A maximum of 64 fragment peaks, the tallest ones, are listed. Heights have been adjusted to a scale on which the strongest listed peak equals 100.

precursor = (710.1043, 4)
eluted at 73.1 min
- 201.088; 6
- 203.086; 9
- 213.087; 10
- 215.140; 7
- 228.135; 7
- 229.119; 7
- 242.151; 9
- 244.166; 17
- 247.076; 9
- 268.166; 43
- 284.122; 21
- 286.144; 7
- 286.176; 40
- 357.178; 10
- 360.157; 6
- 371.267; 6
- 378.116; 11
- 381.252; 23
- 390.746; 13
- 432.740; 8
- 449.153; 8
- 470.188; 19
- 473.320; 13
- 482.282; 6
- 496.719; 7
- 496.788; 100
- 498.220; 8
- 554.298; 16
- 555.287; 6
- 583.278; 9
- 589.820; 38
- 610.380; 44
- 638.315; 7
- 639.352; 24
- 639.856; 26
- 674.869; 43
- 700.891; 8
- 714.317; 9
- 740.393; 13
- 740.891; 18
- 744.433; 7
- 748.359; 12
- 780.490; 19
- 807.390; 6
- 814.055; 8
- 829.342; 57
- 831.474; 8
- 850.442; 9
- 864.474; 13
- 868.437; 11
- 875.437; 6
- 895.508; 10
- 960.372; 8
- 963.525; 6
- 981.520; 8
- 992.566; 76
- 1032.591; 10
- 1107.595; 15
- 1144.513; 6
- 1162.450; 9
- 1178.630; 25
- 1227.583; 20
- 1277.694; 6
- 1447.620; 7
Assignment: AITLPGEGEIMDMMAVADPDAVHAVRK - 0.99
Formula: C121H201N33O39S3
Matched intensity: 75%
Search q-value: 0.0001
Annotated peaks: 203.09 internal MA | 213.09 internal DP | 215.14 internal IT | 242.15 internal AVA | 247.08 internal MD | 268.17 b3-H2O | 284.12 internal PGE | 286.18 b3 | 357.18 internal AVAD | 360.16 internal IMD | 378.12 internal MDM | 381.25 b4-H2O | 390.75 y7++ | 449.15 internal DMMA | 470.19 internal PGEGE | 473.32 y4 | 496.79 y9++ | 554.30 y10++ | 583.28 internal PGEGEI | 589.82 y11++ | 610.38 y5 | 639.35 y12++ | 639.86 y12++ isotope | 674.87 y13++ | 740.39 y14++ | 740.89 y14++ isotope | 780.49 y7 | 850.44 b9-H2O | 868.44 b9 | 895.51 y8 | 963.53 b10-H2O | 981.52 b10 | 992.57 y9 | 1107.60 y10 | 1178.63 y11 | 1227.58 b12 | 1277.69 y12

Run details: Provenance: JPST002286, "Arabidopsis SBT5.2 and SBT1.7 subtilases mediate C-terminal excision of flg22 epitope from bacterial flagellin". Conditions of this sample: organism: Arabidopsis thaliana; strain: Columbia; material: submerged culture medium; genotype: wild type; medium: B5 liquid medium with 1% sucrose; extract: Lys-C/trypsin digest. The proteins had been digested by trypsin. Acquired on Q Exactive with HCD.